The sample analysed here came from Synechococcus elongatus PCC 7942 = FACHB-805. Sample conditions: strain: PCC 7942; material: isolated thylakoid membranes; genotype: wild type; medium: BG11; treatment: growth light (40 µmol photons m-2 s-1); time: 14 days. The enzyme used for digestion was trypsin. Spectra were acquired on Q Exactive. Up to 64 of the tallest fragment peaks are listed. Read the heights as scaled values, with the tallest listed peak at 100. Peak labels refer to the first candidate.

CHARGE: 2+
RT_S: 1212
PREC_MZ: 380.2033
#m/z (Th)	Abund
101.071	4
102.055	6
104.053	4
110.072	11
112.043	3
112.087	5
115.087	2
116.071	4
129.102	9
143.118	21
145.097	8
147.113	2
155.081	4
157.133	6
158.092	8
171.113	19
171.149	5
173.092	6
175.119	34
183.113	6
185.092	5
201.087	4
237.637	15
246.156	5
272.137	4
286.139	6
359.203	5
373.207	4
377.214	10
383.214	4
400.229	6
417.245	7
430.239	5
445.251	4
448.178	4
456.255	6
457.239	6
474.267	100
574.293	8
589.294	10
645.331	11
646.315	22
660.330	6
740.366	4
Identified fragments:
112.087,imm. R-NH3
143.118,a2
158.092,y1-NH3
171.113,b2
175.119,y1
237.637,y4++
286.139,b3
359.203,y3-H2O
377.214,y3
456.255,y4-H2O
457.239,y4-NH3
474.267,y4
589.294,y5
646.315,y6
Match: LGDPTTR (99%)
Modifications: none | Elemental formula: C31H54N10O12 | Precursor mass error: -0.3 ppm | Intensity explained: 62% | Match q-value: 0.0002 | Protein match: Photosystem II CP47 reaction center protein (psbB, P31094) | Location: 498-504